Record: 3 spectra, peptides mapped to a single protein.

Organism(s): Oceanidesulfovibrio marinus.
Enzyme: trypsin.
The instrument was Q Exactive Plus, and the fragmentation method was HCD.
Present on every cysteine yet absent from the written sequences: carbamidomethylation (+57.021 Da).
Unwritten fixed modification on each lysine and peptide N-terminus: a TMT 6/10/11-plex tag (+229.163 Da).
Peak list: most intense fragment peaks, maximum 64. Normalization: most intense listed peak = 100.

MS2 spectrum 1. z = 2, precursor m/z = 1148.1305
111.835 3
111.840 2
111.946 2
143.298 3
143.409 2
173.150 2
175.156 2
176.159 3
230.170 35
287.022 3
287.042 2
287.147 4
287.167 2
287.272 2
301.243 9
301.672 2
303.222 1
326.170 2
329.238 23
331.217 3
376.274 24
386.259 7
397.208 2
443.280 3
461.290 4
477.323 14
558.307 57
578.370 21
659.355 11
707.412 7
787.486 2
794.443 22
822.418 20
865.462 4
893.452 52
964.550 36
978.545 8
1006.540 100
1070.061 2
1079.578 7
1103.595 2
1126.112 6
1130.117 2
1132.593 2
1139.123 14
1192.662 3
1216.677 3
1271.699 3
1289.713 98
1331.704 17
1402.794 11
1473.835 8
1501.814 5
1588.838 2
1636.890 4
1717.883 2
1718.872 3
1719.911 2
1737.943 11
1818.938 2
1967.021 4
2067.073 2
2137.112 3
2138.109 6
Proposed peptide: VGGDTYAIPLDAVSETTK (0.99)
Fragment matches:
- 230.170: intact tag
- 301.243: a1
- 326.170: internal PLD
- 329.238: b1
- 376.274: y1
- 386.259: b2
- 397.208: internal PLDA
- 443.280: b3
- 477.323: y2
- 558.307: b4
- 578.370: y3
- 659.355: b5
- 707.412: y4
- 794.443: y5
- 822.418: b6
- 865.462: a7
- 893.452: b7
- 964.550: y7
- 978.545: a8
- 1006.540: b8
- 1079.578: y8
- 1103.595: b9
- 1139.123: precursor-H2O++
- 1192.662: y9
- 1216.677: b10
- 1271.699: y10-H2O
- 1289.713: y10
- 1331.704: b11
- 1402.794: y11
- 1473.835: y12
- 1501.814: b13
- 1588.838: b14
- 1636.890: y13
- 1717.883: b15
- 1718.872: b15 M+1
- 1737.943: y14
- 1818.938: b16
- 1967.021: y17

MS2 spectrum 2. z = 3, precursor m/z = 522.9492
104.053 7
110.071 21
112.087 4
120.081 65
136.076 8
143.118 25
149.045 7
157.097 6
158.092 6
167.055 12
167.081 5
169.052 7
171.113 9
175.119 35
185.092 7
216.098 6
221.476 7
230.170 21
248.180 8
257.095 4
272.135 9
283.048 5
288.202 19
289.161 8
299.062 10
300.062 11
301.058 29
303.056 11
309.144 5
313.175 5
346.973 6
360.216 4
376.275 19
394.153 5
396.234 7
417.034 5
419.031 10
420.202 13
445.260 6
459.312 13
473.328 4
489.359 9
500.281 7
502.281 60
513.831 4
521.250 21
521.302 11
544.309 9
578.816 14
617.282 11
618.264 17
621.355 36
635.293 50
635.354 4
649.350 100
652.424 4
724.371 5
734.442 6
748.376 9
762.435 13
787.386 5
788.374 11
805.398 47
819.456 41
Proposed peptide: GASGFLGLNTMNR (0.99)
Fragment matches:
- 104.053: imm(M)
- 112.087: imm(R-NH3)
- 120.081: imm(F)
- 143.118: internal LG-CO
- 158.092: y1-NH3
- 171.113: internal LG
- 175.119: y1
- 216.098: internal NT
- 230.170: intact tag
- 272.135: y2-NH3
- 289.161: y2
- 309.144: y5-H2O++
- 420.202: y3
- 445.260: b3
- 502.281: b4
- 521.250: y4
- 617.282: y5-H2O
- 618.264: y5-NH3
- 621.355: a5
- 635.293: y5
- 649.350: b5
- 734.442: a6
- 748.376: y6
- 762.435: b6
- 787.386: y7-H2O
- 788.374: y7-NH3
- 805.398: y7
- 819.456: b7

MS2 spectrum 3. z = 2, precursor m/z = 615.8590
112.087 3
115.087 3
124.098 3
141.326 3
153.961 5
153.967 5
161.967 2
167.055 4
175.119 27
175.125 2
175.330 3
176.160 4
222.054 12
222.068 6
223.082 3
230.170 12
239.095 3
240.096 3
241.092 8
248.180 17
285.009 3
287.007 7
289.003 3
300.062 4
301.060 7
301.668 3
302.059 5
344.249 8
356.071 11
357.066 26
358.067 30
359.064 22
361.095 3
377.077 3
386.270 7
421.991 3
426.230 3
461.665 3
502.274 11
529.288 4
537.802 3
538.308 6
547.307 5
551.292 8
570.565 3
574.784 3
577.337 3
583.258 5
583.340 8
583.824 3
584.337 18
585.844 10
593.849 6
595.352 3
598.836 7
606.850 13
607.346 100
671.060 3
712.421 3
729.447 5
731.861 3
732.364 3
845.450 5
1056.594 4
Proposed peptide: RLTEVNNR (0.90)
Fragment matches:
- 112.087: imm(R-NH3)
- 175.119: y1
- 230.170: intact tag
- 386.270: b1
- 502.274: y4
- 606.850: precursor-H2O++
- 607.346: precursor-NH3++
- 712.421: b4-NH3
- 729.447: b4
- 732.364: y6
- 845.450: y7
- 1056.594: b7

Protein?
Chemotaxis protein CheA (E8L03_05850, A0ABX6ND03).

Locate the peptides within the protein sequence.
GASGFLGLNTMNR (54-66), VGGDTYAIPLDAVSETTK (862-879), RLTEVNNR (884-891).

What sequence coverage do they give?
4% of the sequence (39 out of 991 residues).